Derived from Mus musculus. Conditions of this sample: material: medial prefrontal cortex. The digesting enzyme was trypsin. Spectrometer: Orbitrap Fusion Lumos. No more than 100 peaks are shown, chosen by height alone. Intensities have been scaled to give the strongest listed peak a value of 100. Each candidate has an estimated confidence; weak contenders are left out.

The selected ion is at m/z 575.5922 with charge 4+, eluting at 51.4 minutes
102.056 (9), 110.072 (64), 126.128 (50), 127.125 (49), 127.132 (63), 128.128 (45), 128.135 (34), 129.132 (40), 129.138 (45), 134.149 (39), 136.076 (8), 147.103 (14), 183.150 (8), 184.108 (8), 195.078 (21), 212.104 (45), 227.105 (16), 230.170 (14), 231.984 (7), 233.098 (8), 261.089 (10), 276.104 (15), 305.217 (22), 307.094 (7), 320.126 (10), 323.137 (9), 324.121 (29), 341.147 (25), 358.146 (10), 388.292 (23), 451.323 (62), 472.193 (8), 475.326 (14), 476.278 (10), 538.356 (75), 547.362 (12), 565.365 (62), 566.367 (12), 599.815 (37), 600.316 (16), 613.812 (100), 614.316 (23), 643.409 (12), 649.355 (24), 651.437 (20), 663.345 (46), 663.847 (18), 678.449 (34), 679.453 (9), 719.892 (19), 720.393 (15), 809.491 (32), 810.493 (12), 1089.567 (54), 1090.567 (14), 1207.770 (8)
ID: (+304.21)-LGPAAEMDHVIPLLSK(+304.21) [99%]
PTMs: a TMTpro tag on the N-terminus and a TMTpro tag on K16
Formula: C92[13C]14H177N21[15N]4O28S
Mass error: +5.7 ppm
Intensity explained: 64%
Bonds covered: 9 of 15
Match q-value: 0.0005
From protein: Kalirin (Kalrn, A2CG49)
Residues: 1012-1027
Species: Mus musculus
Measured neutral mass: 2298.340 Da
Fragment assignments:
- 102.056: imm(E)
- 110.072: imm(H)
- 126.128: tag reporter
- 127.125: tag reporter
- 127.132: tag reporter
- 128.128: tag reporter
- 128.135: tag reporter
- 129.132: tag reporter
- 129.138: tag reporter
- 134.149: tag reporter
- 233.098: int EM-CO
- 261.089: int EM
- 305.217: cleaved tag
- 451.323: y1
- 475.326: b2
- 538.356: y2
- 613.812: b9^2
- 614.316: b9^2 isotope
- 643.409: b4
- 651.437: y3
- 663.345: b10^2
- 663.847: b10^2 isotope
- 719.892: b11^2
- 720.393: b11^2 isotope
- 1089.567: b8
- 1090.567: b8 isotope